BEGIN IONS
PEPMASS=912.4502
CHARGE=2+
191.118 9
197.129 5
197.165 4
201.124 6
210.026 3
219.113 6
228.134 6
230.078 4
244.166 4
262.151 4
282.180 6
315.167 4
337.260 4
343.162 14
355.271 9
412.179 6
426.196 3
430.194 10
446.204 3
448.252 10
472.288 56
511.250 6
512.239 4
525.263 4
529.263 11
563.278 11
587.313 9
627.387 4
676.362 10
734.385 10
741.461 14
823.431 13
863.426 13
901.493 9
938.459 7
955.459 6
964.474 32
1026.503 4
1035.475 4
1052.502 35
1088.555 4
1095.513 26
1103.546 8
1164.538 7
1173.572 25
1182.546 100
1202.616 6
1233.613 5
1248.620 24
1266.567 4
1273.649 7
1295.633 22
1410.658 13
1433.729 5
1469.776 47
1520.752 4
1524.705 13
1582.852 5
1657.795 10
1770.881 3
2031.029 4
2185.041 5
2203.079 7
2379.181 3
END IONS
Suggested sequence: VSINDISMTEFDPISR (prob. 99%)
Precursor error: +4.8 ppm; Protein: tRNA threonylcarbamoyladenosine dehydratase 1 (TCD1, P38756); Protein positions: 211-226; Residues whose order the peaks leave open: V1-I3, P13-I14, S15-R16
Identified fragments:
201.12 internal-SI
228.13 internal-IN
230.08 internal-ND
262.15 y2
282.18 b3-H2O
315.17 internal-SIN
343.16 internal-IND
430.19 internal-SIND
472.29 y4
511.25 b5-H2O
512.24 b5-NH3
529.26 b5
587.31 y5
734.39 y6
863.43 y7
964.47 y8
1095.51 y9
1164.54 y10-H2O
1182.55 y10
1295.63 y11
1410.66 y12
1524.71 y13

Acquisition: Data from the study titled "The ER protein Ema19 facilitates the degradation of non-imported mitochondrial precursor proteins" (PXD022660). The study covers Chlamydomonas reinhardtii and Saccharomyces cerevisiae. The sample: material: cell lysate; medium: full medium with 2% glucose; extract: GFP-Trap co-immunoprecipitation, on-bead tryptic digest. Enzyme used for proteolysis: trypsin. Instrument of acquisition: Q Exactive HF. Charge deconvolution was applied to those fragments whose charge was readable.